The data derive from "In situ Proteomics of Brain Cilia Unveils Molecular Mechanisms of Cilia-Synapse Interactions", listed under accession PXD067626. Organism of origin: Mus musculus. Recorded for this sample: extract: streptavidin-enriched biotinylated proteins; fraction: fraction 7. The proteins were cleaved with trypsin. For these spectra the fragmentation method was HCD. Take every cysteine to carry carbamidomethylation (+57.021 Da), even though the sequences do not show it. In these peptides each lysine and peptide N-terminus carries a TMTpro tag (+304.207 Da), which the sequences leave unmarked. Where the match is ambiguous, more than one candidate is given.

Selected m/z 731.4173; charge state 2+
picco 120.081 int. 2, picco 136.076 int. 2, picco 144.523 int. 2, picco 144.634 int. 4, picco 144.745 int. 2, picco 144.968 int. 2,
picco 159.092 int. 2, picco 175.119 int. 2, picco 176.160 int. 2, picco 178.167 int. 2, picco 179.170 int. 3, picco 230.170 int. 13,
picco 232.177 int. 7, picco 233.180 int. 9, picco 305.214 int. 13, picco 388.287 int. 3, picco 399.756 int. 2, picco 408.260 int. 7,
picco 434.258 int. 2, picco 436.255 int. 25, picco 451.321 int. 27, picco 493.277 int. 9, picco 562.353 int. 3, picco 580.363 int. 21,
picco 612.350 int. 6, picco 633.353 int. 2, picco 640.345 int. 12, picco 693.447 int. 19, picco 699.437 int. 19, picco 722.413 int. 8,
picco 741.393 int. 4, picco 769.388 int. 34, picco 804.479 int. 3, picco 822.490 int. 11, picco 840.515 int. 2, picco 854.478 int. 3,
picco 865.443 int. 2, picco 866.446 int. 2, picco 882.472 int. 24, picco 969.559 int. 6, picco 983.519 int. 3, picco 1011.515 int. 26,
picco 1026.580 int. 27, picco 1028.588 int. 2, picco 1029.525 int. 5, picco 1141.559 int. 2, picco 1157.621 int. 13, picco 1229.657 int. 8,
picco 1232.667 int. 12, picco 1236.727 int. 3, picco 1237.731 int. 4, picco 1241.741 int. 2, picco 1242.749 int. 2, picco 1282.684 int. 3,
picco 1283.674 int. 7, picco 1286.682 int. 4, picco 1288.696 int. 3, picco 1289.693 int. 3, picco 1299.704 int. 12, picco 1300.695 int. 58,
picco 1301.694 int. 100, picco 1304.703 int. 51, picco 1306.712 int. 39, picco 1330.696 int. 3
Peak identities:
y1 +K: 451.321
y2 +E: 580.363
y3 +I: 693.447
y4 +E: 822.490
y5 +F: 969.559
y6 +G: 1026.580
b1 +M: 436.255
b2 +G: 493.277
b3 +F: 640.345
b4 +E: 769.388
b5 +I: 882.472
b6 +E: 1011.515
y2-H2O: 562.353
y4-H2O: 804.479
a1: 408.260
a3: 612.350
a4: 741.393
a5: 854.478
a6: 983.519
precursor-H2O^2+: 722.413
immonium F: 120.081
cleaved tag: 305.214
First choice: MGFEIEK
Estimated confidence: 99%
Competing matches: none found
Modifications: only the fixed ones
Chemical formula: C54[13C]14H110N10[15N]4O18S
Theoretical neutral mass: 1460.8194 Da
Share of listed intensity explained: 41%
Backbone bonds with an ion: 6 of 6
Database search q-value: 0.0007
From protein: Ataxin-10 (Atxn10, P28658)
Residues: 453-459
Organism: Mus musculus
Precursor neutral mass: 1460.820 Da
Order not shown by the fragments: none